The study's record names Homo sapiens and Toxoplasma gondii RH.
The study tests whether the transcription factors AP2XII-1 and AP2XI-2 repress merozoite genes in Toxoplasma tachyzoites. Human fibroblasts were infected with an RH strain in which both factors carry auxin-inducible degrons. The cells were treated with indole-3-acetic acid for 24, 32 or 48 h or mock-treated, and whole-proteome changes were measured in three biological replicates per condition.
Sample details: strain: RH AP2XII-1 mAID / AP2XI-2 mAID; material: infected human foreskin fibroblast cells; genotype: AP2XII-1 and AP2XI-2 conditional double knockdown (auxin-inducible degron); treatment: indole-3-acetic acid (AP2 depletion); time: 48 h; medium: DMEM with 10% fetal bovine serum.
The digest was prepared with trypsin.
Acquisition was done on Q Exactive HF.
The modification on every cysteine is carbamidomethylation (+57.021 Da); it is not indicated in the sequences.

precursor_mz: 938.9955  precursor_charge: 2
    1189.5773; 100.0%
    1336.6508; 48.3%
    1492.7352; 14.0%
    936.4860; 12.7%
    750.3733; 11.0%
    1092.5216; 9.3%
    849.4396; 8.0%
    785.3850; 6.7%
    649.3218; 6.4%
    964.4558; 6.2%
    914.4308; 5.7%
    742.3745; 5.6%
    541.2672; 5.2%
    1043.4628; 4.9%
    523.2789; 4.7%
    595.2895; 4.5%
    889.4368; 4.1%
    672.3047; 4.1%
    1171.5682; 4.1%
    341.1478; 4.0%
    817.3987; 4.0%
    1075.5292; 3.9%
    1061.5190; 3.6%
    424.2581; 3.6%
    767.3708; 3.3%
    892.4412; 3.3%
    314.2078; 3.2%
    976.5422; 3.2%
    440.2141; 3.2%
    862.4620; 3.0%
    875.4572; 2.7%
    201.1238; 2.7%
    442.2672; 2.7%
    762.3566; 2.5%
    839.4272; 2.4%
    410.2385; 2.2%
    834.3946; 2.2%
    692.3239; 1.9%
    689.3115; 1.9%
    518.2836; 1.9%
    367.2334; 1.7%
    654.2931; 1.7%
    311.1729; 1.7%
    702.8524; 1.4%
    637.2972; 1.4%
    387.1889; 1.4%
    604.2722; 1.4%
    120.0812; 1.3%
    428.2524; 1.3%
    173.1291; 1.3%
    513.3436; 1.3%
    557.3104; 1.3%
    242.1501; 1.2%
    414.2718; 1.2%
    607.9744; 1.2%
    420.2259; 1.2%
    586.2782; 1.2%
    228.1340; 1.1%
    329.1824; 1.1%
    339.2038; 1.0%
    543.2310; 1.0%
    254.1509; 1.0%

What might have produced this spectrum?
  SLLAGVFPGADVTMLEEK	very strong

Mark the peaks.
120.0812 Imm-F | 173.1291 a2 | 201.1238 b2 | 228.1340 int(AGV) | 242.1501 int(LAG) | 314.2078 b3 | 341.1478 int(PGAD) | 367.2334 b4-H2O | 387.1889 y3-H2O | 414.2718 a5 | 424.2581 b5-H2O | 440.2141 int(PGADV) | 442.2672 b5 | 518.2836 y4 | 595.2895 y11²⁺ | 649.3218 y5 | 750.3733 y6 | 849.4396 y7 | 964.4558 y8 | 1092.5216 y10 | 1171.5682 y11-H2O | 1189.5773 y11 | 1336.6508 y12 | 1492.7352 y14

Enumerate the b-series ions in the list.
b2, b3 and b5.

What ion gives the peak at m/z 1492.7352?
You are looking at y14 at m/z 1492.7352, which corresponds to the last 14 residues (GVFPGADVTMLEEK), charge 1+.

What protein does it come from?
Dynein heavy chain, cytoplasmic (TGVEG_294550, A0A125YWN6, Toxoplasma gondii), residues 2233 to 2250; it is shared, with other genes numbering 1.

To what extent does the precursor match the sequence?
Calculated m/z 938.9899 implies an error of +6.0 ppm.